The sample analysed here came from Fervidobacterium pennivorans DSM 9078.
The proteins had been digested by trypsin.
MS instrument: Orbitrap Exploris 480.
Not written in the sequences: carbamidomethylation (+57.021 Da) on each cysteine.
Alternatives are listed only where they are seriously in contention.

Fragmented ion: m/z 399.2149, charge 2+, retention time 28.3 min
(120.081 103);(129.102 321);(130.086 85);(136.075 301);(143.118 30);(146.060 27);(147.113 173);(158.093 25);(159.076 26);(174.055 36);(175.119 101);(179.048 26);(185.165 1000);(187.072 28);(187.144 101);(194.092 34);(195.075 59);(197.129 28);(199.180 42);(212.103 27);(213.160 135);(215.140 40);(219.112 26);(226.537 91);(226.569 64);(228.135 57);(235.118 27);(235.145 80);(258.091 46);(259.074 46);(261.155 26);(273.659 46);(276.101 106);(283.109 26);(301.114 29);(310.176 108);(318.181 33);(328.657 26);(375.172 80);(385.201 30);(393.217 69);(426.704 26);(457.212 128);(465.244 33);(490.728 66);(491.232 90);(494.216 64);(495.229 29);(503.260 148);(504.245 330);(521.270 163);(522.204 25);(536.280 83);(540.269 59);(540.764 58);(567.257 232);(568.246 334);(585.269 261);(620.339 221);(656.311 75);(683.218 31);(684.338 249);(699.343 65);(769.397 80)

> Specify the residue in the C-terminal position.
Lysine (K)

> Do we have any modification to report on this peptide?
Yes. What should be reported: oxidation on M4.

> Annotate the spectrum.
y1 (147.113) | y5 (585.269) | y6 (684.338) | b2 (213.160) | b5 (504.245) | y1-H2O (129.102) | y1-NH3 (130.086) | y5-CH4SO (521.270) | y5-H2O (567.257) | y5-NH3 (568.246) | y6-CH4SO (620.339) | a2 (185.165) | immonium F (120.081)

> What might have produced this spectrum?
LVSM(ox)GFK
Reliability: 90%

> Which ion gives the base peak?
The signal at m/z 185.165 corresponds to a2, namely the first 2 residues (LV), charge 1+, minus CO.

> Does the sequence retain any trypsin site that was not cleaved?
No site was missed.

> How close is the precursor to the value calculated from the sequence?
Calculation gives m/z 399.2149, hence an error of -0.1 ppm.